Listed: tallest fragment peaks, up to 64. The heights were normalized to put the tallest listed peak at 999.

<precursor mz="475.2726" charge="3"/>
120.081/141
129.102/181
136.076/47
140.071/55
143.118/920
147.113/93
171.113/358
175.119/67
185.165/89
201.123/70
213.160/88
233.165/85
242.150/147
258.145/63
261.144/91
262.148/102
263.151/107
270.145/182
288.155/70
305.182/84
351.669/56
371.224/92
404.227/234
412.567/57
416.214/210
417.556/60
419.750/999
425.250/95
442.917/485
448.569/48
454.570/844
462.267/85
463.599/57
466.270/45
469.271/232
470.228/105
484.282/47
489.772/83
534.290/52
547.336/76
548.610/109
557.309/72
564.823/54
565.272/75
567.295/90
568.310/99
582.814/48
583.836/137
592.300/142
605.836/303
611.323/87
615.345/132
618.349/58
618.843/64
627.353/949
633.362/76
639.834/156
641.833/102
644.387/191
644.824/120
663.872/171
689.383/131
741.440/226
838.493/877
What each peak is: 147.11 = y1, 547.34 = y4, 644.39 = y5, 741.44 = y6, 371.22 = y6²⁺, 838.49 = y7, 419.75 = y7²⁺, 583.84 = y10²⁺, 627.35 = y11²⁺, 171.11 = b2, 258.15 = b3, 129.10 = y1-H2O, 618.35 = y11-H2O²⁺, 618.84 = y11-NH3²⁺, 568.31 = b6-H2O, 557.31 = b11-NH3²⁺, 143.12 = a2, 469.27 = precursor-H2O³⁺, 201.12 = int. LS, 242.15 = int. LQ, 270.15 = int. LSS-H2O, 288.16 = int. LSS, 416.21 = int. SSLQ, 120.08 = imm F
Shortlist:
* GLSSLQPPPPRFK	0.99
Mods: none
Measured neutral mass: 1422.796 Da
Residues the ladder does not order: G1-L2, S4-Q6, P10-F12

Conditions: Sample details: run type: standard. These are HCD spectra. The sample consists of synthetic peptides.